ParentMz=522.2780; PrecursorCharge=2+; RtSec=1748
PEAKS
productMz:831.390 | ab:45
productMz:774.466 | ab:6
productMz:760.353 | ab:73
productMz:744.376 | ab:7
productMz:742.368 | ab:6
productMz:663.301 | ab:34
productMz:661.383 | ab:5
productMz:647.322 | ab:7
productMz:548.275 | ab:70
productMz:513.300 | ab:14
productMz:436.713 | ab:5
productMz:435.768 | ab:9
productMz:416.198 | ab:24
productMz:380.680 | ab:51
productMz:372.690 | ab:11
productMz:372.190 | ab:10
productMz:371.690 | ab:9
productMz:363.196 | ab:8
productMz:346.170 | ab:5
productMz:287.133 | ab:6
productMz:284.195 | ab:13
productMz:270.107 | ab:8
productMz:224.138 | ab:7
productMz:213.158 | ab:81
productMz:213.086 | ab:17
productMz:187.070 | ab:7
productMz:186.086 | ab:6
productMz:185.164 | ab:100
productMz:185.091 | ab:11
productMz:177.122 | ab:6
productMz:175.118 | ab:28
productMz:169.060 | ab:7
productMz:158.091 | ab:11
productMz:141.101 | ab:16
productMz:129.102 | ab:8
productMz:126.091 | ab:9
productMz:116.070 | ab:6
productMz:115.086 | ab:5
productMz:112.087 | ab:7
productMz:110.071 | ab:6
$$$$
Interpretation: VLAPDGQSTR
Confidence in the match: confident, 99%
Not ruled out: none in contention
Modifications: none
Elemental formula: C43H74N14O16
Mass error: +0.7 ppm
Share of listed intensity explained: 77%
Bonds covered: 6 of 9
Protein match: DnaJ homolog subfamily B member 13 (Bma-dnj-13, A0A0J9XYB9)
Species: Brugia malayi
Precursor neutral mass: 1042.541 Da
Marked peaks: 175.118 = y(1)+, 363.196 = y(3)+, 548.275 = y(5)+, 663.301 = y(6)+, 760.353 = y(7)+, 380.680 = y(7)++, 831.390 = y(8)+, 416.198 = y(8)++, 213.158 = b(2)+, 284.195 = b(3)+, 158.091 = y(1)-NH3+, 346.170 = y(3)-NH3+, 185.164 = a(2)+, 185.091 = int PD-CO, 186.086 = int GQ, 213.086 = int PD, 270.107 = int PDG, 112.087 = immonium R-NH3

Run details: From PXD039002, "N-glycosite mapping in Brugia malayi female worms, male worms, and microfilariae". Sample species: Brugia malayi. Conditions of this sample: material: microfilariae; time: microfilariae; treatment: PNGase F deglycosylation in 18O water; extract: total tryptic peptides (no enrichment). Protease: trypsin. Which instrument and fragmentation? Q Exactive and HCD.